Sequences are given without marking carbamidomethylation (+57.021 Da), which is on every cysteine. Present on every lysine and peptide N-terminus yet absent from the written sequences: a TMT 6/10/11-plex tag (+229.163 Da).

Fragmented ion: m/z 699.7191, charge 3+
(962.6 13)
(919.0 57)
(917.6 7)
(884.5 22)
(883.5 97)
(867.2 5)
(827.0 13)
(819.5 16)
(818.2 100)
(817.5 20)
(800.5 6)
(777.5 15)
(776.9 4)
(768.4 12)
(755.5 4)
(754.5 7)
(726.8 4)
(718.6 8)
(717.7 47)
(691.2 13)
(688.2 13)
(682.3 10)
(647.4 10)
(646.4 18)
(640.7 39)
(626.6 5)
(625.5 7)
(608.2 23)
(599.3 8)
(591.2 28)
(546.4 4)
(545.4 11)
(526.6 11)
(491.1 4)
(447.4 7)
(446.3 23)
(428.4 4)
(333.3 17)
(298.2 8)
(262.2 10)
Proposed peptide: QPAVEEPAEVTATVLASR - 99%
Modifications: only the fixed ones
Intensity explained: 60%
Protein: Intercellular adhesion molecule 3 (ICAM3, P32942)
Location: 164-181
Species: Homo sapiens
Stretches of unproven order: Q1-V4, P7-E9, S17-R18
Peak assignments:
(962.6 13) none
(919.0 57) none
(917.6 7) y9
(884.5 22) b6 isotope
(883.5 97) b6
(867.2 5) none
(827.0 13) none
(819.5 16) none
(818.2 100) none
(817.5 20) b14-18^2+
(800.5 6) y8-18
(777.5 15) none
(776.9 4) b13^2+
(768.4 12) none
(755.5 4) b5 isotope
(754.5 7) b5
(726.8 4) none
(718.6 8) none
(717.7 47) b12-18^2+ or y7
(691.2 13) b11^2+
(688.2 13) none
(682.3 10) none
(647.4 10) y6 isotope
(646.4 18) y6
(640.7 39) b10^2+
(626.6 5) none
(625.5 7) b4
(608.2 23) y12^2+
(599.3 8) none
(591.2 28) b9^2+
(546.4 4) y5 isotope
(545.4 11) y5
(526.6 11) b8^2+ or b3
(491.1 4) none
(447.4 7) y4 isotope
(446.3 23) y4
(428.4 4) y4-18
(333.3 17) y3
(298.2 8) none
(262.2 10) y2

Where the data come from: Biological source: Homo sapiens. Experimental condition: run type: fraction series; strain: Jurkat; material: cells; health: T-cell acute lymphoblastic leukemia cell line; time: 4 hours; tmt channels: vehicle (DMSO) x3, ALV1 1 µM, ALV2 1 µM; fraction: 17. The proteins underwent trypsin digestion. The measurements used Orbitrap Fusion Lumos as the mass spectrometer and CID for fragmentation. Fragment tolerance: 0.5 m/z.